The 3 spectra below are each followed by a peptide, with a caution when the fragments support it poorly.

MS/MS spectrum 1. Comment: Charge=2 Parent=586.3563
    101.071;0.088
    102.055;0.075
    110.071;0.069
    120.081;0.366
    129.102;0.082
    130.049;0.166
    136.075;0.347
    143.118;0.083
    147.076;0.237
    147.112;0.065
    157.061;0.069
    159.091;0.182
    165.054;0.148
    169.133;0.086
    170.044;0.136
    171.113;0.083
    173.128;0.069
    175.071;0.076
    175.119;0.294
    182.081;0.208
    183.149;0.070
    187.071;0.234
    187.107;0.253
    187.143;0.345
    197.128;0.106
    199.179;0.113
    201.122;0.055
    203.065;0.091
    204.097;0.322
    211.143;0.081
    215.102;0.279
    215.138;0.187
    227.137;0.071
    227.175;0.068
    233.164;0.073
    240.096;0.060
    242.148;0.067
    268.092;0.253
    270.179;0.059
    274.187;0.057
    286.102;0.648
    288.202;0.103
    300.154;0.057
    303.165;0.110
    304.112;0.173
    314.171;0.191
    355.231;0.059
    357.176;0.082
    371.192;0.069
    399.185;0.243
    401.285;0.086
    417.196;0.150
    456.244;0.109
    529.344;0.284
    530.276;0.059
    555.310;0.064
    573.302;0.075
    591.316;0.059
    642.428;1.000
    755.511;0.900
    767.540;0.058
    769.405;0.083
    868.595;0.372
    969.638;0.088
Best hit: DSTLILQLIR [weak] / DSTLILQLLR [weak]
Precursor neutral mass: 1170.698 Da
Assigned peaks (top candidate): imm(Q) 101.07 | a2 175.07 | y1 175.12 | internal-TL-CO 187.14 | internal-TL-H2O 197.13 | internal-LI-CO 199.18 | b2 203.07 | internal-TL 215.14 | internal-LI 227.18 | internal-LQ 242.15 | b3-H2O 286.10 | y2 288.20 | b3 304.11 | internal-ILQ 355.23 | b4-H2O 399.19 | y3 401.29 | b4 417.20 | y4 529.34 | b5 530.28 | y5 642.43 | y6 755.51 | y7 868.60 | y8 969.64

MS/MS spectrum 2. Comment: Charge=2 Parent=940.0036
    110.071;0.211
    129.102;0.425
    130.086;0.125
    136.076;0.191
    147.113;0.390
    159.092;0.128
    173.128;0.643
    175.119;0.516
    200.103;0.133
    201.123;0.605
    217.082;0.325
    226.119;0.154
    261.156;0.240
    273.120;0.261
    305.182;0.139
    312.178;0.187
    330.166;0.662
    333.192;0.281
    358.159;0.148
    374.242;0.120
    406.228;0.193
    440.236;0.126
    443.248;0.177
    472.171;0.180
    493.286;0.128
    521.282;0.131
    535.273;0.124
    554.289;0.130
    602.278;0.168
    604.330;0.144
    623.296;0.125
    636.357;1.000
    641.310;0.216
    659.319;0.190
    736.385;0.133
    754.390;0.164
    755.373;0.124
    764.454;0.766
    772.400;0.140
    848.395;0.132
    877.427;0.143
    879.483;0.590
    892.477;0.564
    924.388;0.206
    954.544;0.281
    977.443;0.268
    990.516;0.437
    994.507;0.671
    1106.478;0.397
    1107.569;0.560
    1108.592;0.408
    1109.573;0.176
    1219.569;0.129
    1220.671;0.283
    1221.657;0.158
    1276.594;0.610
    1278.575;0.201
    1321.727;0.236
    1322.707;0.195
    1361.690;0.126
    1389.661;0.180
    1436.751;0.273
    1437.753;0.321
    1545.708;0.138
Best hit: TVELDTLLDDKPVQHR [very strong]
Precursor neutral mass: 1877.993 Da
Assigned peaks: imm(H) 110.07 | a2 173.13 | y1 175.12 | b2 201.12 | internal-DT 217.08 | y2 312.18 | b3 330.17 | internal-ELD 358.16 | y3 440.24 | b4 443.25 | y5 636.36 | b6-H2O 641.31 | b6 659.32 | b7-H2O 754.39 | y6 764.45 | b7 772.40 | y7 879.48 | y8 994.51 | y10 1220.67 | y11 1321.73 | y12 1436.75 | y12 M+1 1437.75

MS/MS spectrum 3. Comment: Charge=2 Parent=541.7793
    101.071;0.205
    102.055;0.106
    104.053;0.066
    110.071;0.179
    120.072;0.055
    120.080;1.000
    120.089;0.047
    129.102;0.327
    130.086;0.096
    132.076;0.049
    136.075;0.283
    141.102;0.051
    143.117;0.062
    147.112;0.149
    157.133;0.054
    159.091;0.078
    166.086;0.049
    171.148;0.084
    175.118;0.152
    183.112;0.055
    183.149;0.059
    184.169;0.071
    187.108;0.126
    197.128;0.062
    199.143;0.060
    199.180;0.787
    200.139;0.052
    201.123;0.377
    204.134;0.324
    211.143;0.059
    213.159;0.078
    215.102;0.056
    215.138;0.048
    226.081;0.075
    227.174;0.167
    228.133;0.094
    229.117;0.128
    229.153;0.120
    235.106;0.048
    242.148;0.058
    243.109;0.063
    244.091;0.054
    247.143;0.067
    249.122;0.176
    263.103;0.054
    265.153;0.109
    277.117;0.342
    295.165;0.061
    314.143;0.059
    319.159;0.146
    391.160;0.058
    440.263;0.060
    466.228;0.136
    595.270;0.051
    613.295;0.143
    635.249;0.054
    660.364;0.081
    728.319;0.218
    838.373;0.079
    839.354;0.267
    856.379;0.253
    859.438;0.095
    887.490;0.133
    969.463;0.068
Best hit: LLQDFFDGK [very strong]
Precursor neutral mass: 1081.544 Da
Assigned peaks: imm(Q) 101.07 | imm(F) 120.08 | y1-H2O 129.10 | y1-NH3 130.09 | y1 147.11 | y2-NH3 187.11 | a2 199.18 | y2 204.13 | b2 227.17 | internal-DF-CO 235.11 | internal-LQ 242.15 | internal-QD 244.09 | internal-DF 263.10 | y3 319.16 | internal-QDF 391.16 | y4 466.23 | y5 613.30 | y6 728.32 | y7-H2O 838.37 | y7-NH3 839.35 | y7 856.38 | y8 969.46

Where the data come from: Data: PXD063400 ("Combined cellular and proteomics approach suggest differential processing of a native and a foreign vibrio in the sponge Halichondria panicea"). Recorded for this sample: organism: Halichondria panicea; material: dissociated sponge cells. Digestion protease: trypsin. Note that the data were acquired on Q Exactive Plus with HCD fragmentation.